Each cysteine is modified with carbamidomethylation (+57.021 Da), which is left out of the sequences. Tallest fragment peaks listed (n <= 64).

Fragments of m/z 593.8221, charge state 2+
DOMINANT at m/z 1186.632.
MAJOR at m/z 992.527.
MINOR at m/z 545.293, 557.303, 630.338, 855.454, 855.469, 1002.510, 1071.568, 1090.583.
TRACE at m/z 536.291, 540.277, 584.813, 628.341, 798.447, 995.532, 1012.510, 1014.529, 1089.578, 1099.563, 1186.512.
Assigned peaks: 557.30 = y5, 628.34 = y6 +A, 798.45 = y8 +GL, 855.47 = y9 +G, 992.53 = y10 +H, 1089.58 = y11 +P, 545.29 = y11++, 630.34 = b7, 540.28 = y5-NH3, 1071.57 = y11-H2O, 536.29 = y11-H2O++, 584.81 = p-H2O++, 1186.63 = p
Leading candidate: PPHGGLAPGIDR
Certainty: firm, 99%
Molecular formula: C52H83N17O15
Calculated monoisotopic mass: 1185.6255 Da
Protein's organism: Caulobacter vibrioides
Neutral mass: 1185.630 Da
Peptide ends: one end was not made by the enzyme

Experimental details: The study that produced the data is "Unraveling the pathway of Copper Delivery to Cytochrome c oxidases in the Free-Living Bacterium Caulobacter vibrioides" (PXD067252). Sample origin: Caulobacter vibrioides NA1000. Sample details: strain: NA1000; material: whole cells. Digestion protease: trypsin. Instrument = timsTOF Pro.